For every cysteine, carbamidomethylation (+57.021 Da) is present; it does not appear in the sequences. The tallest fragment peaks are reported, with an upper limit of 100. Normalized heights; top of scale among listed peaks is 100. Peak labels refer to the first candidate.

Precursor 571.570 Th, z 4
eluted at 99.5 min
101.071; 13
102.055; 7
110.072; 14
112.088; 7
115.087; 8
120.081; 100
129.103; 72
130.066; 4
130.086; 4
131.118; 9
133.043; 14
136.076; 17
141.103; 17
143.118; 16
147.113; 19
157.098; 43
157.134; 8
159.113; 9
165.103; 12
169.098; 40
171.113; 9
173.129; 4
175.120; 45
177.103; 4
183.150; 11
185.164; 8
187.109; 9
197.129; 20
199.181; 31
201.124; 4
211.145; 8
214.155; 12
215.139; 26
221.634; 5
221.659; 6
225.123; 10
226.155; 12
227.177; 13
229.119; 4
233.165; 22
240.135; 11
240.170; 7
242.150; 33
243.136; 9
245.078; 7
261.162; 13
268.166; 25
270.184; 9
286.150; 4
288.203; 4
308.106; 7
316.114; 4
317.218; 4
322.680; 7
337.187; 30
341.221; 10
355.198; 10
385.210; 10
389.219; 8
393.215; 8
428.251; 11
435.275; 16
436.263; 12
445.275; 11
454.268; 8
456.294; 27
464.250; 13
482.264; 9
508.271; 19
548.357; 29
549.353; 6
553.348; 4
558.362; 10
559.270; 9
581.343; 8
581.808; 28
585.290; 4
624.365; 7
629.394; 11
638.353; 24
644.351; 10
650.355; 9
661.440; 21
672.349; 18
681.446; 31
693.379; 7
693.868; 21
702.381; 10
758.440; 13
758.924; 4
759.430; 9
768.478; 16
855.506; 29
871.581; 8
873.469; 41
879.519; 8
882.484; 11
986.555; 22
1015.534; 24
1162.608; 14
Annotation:
  101.07 imm Q
  102.06 a1+
  112.09 imm R-NH3
  120.08 imm F
  133.04 imm C(cam)
  175.12 y1+
  215.14 a2+
  225.12 b2-H2O+
  240.14 APA internal
  243.14 b2+
  268.17 PAV internal
  288.20 y2+
  341.22 y6++
  355.20 PAVS internal
  389.22 QLF internal
  393.22 b4-H2O+
  428.25 y8++
  454.27 a5+
  456.29 y4+
  464.25 b5-H2O+
  482.26 b5+
  508.27 y9++
  581.81 y10++
  638.35 y11++
  650.36 b7-H2O+
  681.45 y6+
  693.38 y12-H2O++
  693.87 y12-NH3++
  702.38 y12++
  758.92 y13++
  768.48 y7+
  855.51 y8+
  1015.53 y9+
  1162.61 y10+
Candidates:
1. ELAPAVSVLQLFCSSPKPALR (0.99)
PTMs: only the fixed ones
Elemental formula: C103H171N27O29S
Calculated mass: 2282.2457 Da
Cleavages seen: 13 of 20
Taxon: Homo sapiens
Neutral mass: 2282.251 Da

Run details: Material from Homo sapiens was analysed. Sample details: material: colon tissue; method: LC-MS/MS, Q Exactive HF. Protein cleavage by trypsin. Note that fragmentation was by HCD.